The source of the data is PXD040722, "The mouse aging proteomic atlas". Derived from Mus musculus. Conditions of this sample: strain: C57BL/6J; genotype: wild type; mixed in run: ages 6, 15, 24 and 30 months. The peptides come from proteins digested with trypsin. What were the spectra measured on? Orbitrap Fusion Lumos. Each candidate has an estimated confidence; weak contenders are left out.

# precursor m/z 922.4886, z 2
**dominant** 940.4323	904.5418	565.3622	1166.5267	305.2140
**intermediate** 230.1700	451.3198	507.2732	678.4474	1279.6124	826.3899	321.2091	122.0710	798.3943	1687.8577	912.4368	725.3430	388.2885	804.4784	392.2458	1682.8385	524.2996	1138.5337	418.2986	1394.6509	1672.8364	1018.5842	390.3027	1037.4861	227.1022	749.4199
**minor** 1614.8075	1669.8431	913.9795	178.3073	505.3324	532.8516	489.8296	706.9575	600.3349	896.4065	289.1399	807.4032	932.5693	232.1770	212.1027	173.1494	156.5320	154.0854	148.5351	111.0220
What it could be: {"[+304.2071]-SDW[+31.9898]TNPEINK[+304.2071]": 0.90}
Modifications: a TMTpro tag on the N-terminus, dioxidation on W3 and a TMTpro tag on K10
Chemical formula: C68[13C]14H128N16[15N]4O27
Calculated monoisotopic mass: 1842.9609 Da
Precursor error: +1.0 ppm
Explained intensity: 64%
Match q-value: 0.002
Observed mass: 1842.963 Da
Annotation:
212.1027 internal NP
227.1022 internal PE
305.2140 tag ion
392.2458 b1
451.3198 y1
507.2732 b2
565.3622 y2
678.4474 y3
725.3430 b3
798.3943 a4
826.3899 b4
904.5418 y5
912.4368 a5
913.9795 p-17^2+
940.4323 b5
1018.5842 y6
1037.4861 b6
1138.5337 a7
1166.5267 b7
1279.6124 b8